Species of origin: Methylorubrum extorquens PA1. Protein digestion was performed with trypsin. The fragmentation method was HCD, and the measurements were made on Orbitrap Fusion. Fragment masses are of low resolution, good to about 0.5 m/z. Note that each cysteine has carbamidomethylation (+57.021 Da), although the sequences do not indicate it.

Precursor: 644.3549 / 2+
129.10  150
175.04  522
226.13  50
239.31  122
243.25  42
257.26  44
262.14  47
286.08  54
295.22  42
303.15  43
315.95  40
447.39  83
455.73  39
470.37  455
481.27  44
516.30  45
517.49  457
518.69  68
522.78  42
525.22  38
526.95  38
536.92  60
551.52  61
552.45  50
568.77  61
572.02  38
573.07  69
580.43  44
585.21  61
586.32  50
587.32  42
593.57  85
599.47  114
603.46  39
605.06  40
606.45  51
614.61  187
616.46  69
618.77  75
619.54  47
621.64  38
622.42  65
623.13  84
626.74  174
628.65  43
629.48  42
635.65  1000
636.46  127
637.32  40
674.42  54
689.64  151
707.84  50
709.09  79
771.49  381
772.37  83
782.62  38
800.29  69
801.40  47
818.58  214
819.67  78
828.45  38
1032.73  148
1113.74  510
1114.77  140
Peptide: VRVDEGDTIKR
Match probability: 99%
Chemical formula: C53H94N18O19
Share of listed intensity explained: 53%
Bond coverage: 5 of 10
Protein: DNA-directed RNA polymerase subunit beta' (rpoC, A9W8N9)
Residues: 1007-1017
Protein's organism: Methylorubrum extorquens
Peaks accounted for: 239.31 (b2-NH3) | 470.37 (b4) | 517.49 (y4) | 518.69 (y4 isotope) | 599.47 (b5) | 635.65 (prec-H2O(2+)) | 689.64 (y6) | 771.49 (b7) | 772.37 (b7 isotope) | 818.58 (y7) | 819.67 (y7 isotope) | 1032.73 (y9) | 1113.74 (b10) | 1114.77 (b10 isotope)